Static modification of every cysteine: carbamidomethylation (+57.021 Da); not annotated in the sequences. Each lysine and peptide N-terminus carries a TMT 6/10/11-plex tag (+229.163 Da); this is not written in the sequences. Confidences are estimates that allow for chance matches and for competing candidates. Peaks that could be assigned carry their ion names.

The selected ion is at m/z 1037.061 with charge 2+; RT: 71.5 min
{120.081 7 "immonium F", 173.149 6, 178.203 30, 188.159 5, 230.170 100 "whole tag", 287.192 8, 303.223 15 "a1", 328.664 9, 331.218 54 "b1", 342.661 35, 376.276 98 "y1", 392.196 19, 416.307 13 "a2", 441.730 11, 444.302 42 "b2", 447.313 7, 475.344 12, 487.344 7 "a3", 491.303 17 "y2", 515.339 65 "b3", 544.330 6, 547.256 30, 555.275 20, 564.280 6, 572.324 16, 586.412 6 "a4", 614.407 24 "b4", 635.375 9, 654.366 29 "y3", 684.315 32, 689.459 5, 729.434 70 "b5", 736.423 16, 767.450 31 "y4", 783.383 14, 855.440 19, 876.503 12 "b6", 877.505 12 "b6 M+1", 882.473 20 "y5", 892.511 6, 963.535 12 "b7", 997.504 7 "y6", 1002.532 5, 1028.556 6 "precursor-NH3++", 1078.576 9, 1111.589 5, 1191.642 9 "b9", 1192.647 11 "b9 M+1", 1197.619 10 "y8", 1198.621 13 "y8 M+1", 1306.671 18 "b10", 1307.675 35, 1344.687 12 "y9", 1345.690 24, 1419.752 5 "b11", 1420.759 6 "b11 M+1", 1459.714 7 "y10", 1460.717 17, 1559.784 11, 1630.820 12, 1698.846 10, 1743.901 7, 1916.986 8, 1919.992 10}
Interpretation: TIAVDFSLDDIYDK - very strong
Modifications: only the fixed ones
Chemical formula: C89[13C]8H151N17[15N]2O30
Calculated mass: 2072.1083 Da
Matched intensity: 61%
Protein match: Very-long-chain 3-oxoacyl-CoA reductase (Hsd17b12, O70503)
Location: 104-117
Residues whose order the peaks leave open: none

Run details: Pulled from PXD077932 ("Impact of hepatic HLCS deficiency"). In terms of species, the sample is from Mus musculus. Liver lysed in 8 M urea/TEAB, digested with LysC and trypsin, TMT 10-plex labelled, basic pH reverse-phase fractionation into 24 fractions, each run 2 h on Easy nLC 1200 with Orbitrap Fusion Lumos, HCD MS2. Experimental condition: run type: fraction series; material: liver; genotype: Hlcs floxed; time: 24 h fasted; tmt mix: eGFP-injected control and iCre-injected Hlcs liver knockout; fraction: 5. Enzyme: trypsin. The instrument was Orbitrap Fusion Lumos, and the fragmentation method was HCD.